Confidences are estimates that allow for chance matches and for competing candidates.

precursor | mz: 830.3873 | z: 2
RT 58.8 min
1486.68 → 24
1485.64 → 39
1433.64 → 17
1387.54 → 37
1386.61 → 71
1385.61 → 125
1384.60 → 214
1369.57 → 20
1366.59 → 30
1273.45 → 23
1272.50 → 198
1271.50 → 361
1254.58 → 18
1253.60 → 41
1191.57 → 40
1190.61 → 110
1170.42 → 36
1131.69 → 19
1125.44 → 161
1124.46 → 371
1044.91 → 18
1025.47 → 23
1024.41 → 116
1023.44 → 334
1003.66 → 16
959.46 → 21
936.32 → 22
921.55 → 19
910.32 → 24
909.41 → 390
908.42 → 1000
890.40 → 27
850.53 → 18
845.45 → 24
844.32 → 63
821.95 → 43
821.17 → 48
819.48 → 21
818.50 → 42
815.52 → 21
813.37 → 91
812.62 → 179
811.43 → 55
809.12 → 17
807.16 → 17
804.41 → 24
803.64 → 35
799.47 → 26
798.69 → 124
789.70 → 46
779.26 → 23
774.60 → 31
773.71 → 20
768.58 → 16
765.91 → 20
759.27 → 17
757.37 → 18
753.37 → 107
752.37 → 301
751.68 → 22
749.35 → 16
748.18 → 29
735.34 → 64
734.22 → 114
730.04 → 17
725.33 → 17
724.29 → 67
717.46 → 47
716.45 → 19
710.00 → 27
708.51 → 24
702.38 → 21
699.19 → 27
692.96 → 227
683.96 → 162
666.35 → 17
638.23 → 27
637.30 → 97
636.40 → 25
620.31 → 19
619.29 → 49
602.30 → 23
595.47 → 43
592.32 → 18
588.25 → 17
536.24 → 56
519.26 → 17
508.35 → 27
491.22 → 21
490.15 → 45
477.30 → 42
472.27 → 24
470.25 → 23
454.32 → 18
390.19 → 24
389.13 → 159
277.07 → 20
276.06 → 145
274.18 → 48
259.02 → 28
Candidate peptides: {"FQIFTDPSSM[+15.9949]TDVR": 0.99}
Calculated mass: 1658.7610 Da
Bonds covered: 10 of 13
Precursor neutral mass: 1658.760 Da
Order taken from the database: F1-Q2, S9-M10, T11-D12
Assigned peaks: 259.02 (b2-NH3), 274.18 (y2), 276.06 (b2), 389.13 (y3 or b3), 472.27 (y4-H2O), 490.15 (y4), 508.35 (a4), 519.26 (b4-NH3), 536.24 (b4), 637.30 (y5 or b5), 683.96 (y12-H2O²⁺), 692.96 (y12²⁺), 734.22 (b6-H2O), 752.37 (b6), 753.37 (b6 iso1), 811.43 (y7), 890.40 (y8-H2O), 908.42 (y8), 909.41 (y8 iso1), 936.32 (b8), 1023.44 (y9), 1024.41 (y9 iso1), 1124.46 (y10), 1125.44 (y10 iso1), 1170.42 (b10), 1271.50 (y11), 1272.50 (y11 iso1), 1366.59 (y12-H2O), 1384.60 (y12), 1385.61 (y12 iso1), 1485.64 (b13), 1486.68 (b13 iso1)

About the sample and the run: Protein cleavage by trypsin. These are CID spectra acquired on LTQ Orbitrap Velos. Fragment m/z values are accurate only to about 0.5.